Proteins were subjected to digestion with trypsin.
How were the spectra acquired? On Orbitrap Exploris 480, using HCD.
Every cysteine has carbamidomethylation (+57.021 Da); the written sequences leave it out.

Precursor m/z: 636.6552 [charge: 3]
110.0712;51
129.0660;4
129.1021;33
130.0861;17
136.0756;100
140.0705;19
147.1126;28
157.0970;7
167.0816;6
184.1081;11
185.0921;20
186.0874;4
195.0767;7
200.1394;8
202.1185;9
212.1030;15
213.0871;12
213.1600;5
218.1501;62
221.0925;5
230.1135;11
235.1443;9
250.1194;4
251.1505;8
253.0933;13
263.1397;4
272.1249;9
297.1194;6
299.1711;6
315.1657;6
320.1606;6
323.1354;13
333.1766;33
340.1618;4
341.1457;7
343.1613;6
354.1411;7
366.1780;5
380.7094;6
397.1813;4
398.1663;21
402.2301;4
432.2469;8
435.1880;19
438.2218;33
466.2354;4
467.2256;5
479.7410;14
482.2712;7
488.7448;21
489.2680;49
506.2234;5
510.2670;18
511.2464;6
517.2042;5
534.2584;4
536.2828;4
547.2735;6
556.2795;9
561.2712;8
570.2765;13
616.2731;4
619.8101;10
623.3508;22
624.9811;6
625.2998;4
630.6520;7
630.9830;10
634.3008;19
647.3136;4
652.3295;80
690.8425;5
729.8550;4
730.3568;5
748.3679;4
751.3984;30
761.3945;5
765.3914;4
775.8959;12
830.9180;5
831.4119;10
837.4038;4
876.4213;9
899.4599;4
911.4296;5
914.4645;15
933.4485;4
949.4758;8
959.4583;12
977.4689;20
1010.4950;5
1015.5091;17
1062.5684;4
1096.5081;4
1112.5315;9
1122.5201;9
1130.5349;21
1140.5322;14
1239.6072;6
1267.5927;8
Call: QTQGLLHDTYVYGVDAK, 99%
Formula: C85H130N22O28
Calculated mass: 1906.9425 Da
Mass error: +0.7 ppm
Bonds covered: 14 of 16
Neutral mass: 1906.944 Da
Fragment ions: imm(H) (110.0712), y1-H2O (129.1021), y1-NH3 (130.0861), imm(Y) (136.0756), y1 (147.1126), internal-GV (157.0970), internal-QG (186.0874), y2-H2O (200.1394), a2 (202.1185), b2-H2O (212.1030), b2-NH3 (213.0871), y2 (218.1501), internal-YG (221.0925), b2 (230.1135), internal-YV-CO (235.1443), internal-LH (251.1505), internal-HD (253.0933), internal-YV (263.1397), internal-GVD (272.1249), internal-QGL (299.1711), y3-H2O (315.1657), internal-VYG (320.1606), y3 (333.1766), b3-H2O (340.1618), b3-NH3 (341.1457), internal-GVDA (343.1613), internal-HDT (354.1411), internal-LHD (366.1780), b7-H2O++ (380.7094), b4-H2O (397.1813), b4-NH3 (398.1663), y4 (432.2469), internal-YGVD (435.1880), b8-H2O++ (438.2218), internal-LHDT (467.2256), b9-H2O++ (488.7448), y5 (489.2680), b5-H2O (510.2670), b5-NH3 (511.2464), internal-HDTY (517.2042), b10-H2O++ (570.2765), b11-H2O++ (619.8101), b6-H2O (623.3508), y11-H2O++ (625.2998), p-H2O+++ (630.6520), p-NH3+++ (630.9830), y11++ (634.3008), y6 (652.3295), y12++ (690.8425), b13-H2O++ (729.8550), b13-H2O++ iso1 (730.3568), y7 (751.3984), b7-NH3 (761.3945), y14++ (775.8959), y15-H2O++ (830.9180), y15-NH3++ (831.4119), b8-NH3 (876.4213), y8 (914.4645), b9-NH3 (977.4689), y9 (1015.5091), y10-H2O (1112.5315), y10 (1130.5349), b10-NH3 (1140.5322), b11-NH3 (1239.6072), y11 (1267.5927)